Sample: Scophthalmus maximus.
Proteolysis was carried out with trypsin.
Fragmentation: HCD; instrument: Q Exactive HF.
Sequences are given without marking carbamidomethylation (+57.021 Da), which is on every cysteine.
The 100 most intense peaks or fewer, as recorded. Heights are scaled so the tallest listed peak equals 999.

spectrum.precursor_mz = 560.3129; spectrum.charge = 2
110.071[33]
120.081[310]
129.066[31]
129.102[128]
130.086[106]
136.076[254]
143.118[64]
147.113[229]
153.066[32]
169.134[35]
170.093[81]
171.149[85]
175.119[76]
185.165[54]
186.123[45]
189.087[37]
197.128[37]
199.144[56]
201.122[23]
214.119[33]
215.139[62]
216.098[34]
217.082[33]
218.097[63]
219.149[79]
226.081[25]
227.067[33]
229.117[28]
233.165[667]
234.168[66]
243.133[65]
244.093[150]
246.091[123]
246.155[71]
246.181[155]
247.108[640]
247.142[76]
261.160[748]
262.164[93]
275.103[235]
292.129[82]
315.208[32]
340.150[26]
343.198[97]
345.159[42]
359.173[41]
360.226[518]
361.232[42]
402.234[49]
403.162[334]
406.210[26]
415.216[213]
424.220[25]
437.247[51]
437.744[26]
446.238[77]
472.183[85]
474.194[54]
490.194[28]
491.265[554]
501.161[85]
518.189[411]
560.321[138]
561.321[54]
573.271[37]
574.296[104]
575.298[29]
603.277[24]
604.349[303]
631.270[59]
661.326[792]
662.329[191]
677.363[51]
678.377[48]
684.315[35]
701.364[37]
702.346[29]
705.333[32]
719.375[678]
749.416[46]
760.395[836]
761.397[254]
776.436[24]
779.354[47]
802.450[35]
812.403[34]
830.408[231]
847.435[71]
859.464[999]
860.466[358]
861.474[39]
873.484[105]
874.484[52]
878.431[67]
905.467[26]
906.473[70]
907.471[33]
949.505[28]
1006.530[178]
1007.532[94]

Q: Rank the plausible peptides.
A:
1. IFVVSQAEAR - high

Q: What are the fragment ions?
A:
  120.081 Imm-F
  171.149 internal VV-CO
  175.119 y1
  199.144 internal VV
  216.098 internal SQ
  219.149 internal FV-CO
  233.165 a2
  234.168 a2 13C
  246.155 y2
  247.142 internal FV
  261.160 b2
  262.164 b2 13C
  360.226 b3
  361.232 b3 13C
  446.238 y4
  574.296 y5
  575.298 y5 13C
  661.326 y6
  662.329 y6 13C
  760.395 y7
  761.397 y7 13C
  859.464 y8
  860.466 y8 13C
  861.474 y8 13C2
  1006.530 y9
  1007.532 y9 13C

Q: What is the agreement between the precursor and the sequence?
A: The calculated m/z equals 560.3115; accordingly, the error equals +2.5 ppm.

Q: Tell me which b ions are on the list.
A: b2 and b3.

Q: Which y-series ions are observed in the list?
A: y1, y2, y4, y5, y6, y7, y8 and y9.